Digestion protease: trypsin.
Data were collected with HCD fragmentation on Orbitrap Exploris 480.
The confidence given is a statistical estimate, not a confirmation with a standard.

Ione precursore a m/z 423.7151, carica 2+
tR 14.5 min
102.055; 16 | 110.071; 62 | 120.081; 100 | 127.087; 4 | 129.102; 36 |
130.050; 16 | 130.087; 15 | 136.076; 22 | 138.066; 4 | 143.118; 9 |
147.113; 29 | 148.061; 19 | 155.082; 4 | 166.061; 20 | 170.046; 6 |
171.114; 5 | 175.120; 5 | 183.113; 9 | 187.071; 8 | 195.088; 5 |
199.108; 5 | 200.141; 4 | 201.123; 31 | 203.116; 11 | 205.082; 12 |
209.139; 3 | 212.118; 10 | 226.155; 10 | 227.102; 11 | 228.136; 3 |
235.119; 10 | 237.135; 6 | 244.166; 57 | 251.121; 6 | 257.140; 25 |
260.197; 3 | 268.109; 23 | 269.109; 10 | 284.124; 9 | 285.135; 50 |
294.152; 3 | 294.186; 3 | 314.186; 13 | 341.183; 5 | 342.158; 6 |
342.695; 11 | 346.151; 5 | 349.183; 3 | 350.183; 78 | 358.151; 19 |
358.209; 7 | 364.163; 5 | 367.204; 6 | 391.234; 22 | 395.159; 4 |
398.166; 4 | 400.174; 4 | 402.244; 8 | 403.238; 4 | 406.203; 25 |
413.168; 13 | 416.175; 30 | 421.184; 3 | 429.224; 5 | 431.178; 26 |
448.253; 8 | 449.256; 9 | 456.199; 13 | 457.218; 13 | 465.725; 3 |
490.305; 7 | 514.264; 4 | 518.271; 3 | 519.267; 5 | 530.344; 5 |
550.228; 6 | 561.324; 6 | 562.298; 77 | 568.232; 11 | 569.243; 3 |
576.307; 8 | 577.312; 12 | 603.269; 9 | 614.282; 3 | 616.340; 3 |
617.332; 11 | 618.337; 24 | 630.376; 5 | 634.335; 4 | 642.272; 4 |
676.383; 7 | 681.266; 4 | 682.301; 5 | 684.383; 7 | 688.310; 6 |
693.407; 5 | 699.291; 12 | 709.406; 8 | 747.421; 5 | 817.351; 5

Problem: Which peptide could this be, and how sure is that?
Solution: FHGFNPK (confidence 90%)

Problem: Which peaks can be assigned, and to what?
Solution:
immonium H: 110.071
immonium F: 120.081
y1-H2O: 129.102
y1-NH3: 130.087
y1: 147.113
y2-H2O: 226.155
y2: 244.166
a2: 257.140
b2: 285.135
y3-NH3: 341.183
b3: 342.158
y6²⁺: 350.183
y3: 358.209
int. HGFN: 456.199
y5: 562.298
b5: 603.269
Probably co-isolated: YGHVPFK [z=2] - b3 358.151, y3 391.234, b4 457.218, y4 490.305, y6 684.383